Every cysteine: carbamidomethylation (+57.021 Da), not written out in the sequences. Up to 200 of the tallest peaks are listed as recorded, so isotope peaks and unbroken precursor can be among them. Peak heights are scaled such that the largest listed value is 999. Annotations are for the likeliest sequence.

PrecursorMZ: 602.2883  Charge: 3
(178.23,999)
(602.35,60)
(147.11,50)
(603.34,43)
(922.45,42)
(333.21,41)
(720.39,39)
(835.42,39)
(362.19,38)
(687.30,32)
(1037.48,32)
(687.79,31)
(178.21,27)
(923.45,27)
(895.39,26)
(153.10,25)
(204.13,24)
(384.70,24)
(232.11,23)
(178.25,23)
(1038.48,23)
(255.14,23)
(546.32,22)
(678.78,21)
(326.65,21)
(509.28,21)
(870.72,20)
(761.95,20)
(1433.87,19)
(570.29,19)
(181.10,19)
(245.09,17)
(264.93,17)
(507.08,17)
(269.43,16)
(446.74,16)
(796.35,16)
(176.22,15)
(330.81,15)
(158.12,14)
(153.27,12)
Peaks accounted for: y1 at 147.11; y3 at 333.21; y5 at 546.32; y7 at 720.39; y8 at 835.42; y9 at 922.45; y10 at 1037.48; b4 at 509.28; b4 2+ at 255.14; b6 2+ at 384.70; b12 2+ at 687.30; b5-NH3 2+ at 326.65; b12-NH3 2+ at 678.78; y9 isotope at 923.45; y10 isotope at 1038.48
Match: KKDHCVDSDSSNVSVK
Reliability: 0.99
Close rivals: none
Modifications: only the fixed ones
Molecular formula: C72H121N23O29S
Theoretical neutral mass: 1803.8421 Da
Intensity explained: 22%
Bonds covered: 9 of 15
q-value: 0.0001

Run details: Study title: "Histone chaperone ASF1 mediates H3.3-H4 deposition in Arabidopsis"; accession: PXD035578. The origin of the sample is Arabidopsis thaliana. Sample details: strain: Col-0; method: IP-MS, 140 min gradient, Orbitrap. Digestion was done with trypsin. Precursors were fragmented using HCD.